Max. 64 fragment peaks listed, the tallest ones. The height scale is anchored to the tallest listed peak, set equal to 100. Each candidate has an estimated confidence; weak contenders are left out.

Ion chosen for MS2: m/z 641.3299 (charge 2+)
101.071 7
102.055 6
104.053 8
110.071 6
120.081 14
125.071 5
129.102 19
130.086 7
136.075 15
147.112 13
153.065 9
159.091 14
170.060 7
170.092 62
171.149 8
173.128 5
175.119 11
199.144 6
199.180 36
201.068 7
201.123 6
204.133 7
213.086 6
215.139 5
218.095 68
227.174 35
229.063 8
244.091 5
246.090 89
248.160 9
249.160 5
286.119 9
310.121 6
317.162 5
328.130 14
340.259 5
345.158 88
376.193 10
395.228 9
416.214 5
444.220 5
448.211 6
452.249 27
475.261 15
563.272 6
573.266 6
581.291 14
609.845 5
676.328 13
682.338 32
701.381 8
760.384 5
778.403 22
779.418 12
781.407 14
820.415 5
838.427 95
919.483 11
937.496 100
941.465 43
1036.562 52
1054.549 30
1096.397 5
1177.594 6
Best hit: NMVVGVTEGFTK
ID confidence: 0.99
Alternative assignments: n/a
Modifications: none | Chemical formula: C56H92N14O18S | Bonds covered: 10 of 11 | From protein: Large ribosomal subunit protein uL6 (rplF, Q9KNZ9) | Taxon: Vibrio cholerae
Explained peaks:
101.071 7 none
102.055 6 immonium E
104.053 8 immonium M
110.071 6 none
120.081 14 immonium F
125.071 5 none
129.102 19 y1-H2O
130.086 7 y1-NH3
136.075 15 none
147.112 13 y1
153.065 9 none
159.091 14 none
170.060 7 none
170.092 62 none
171.149 8 int(VV-CO)
173.128 5 int(VT-CO)
175.119 11 none
199.144 6 int(VV)
199.180 36 none
201.068 7 none
201.123 6 int(VT)
204.133 7 none
213.086 6 none
215.139 5 none
218.095 68 a2
227.174 35 none
229.063 8 b2-NH3
244.091 5 none
246.090 89 b2
248.160 9 y2
249.160 5 none
286.119 9 none
310.121 6 none
317.162 5 a3
328.130 14 b3-NH3
340.259 5 none
345.158 88 b3
376.193 10 none
395.228 9 y3
416.214 5 none
444.220 5 none
448.211 6 none
452.249 27 y4
475.261 15 none
563.272 6 none
573.266 6 none
581.291 14 y5
609.845 5 none
676.328 13 none
682.338 32 y6
701.381 8 none
760.384 5 none
778.403 22 none
779.418 12 none
781.407 14 y7
820.415 5 y8-H2O
838.427 95 y8
919.483 11 y9-H2O
937.496 100 y9
941.465 43 none
1036.562 52 y10
1054.549 30 none
1096.397 5 none
1177.594 6 none

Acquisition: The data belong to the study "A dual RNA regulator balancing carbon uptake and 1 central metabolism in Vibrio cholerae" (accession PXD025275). Species sampled: Vibrio cholerae O1 biovar El Tor str. N16961. Experimental condition: material: cell lysate immunoprecipitate; genotype: wild type with SPA-tagged vcdP over-expression plasmid; treatment: anti-FLAG pull-down; medium: LB; time: mid-log phase. Protease used: trypsin. These are HCD spectra acquired on Q Exactive Plus.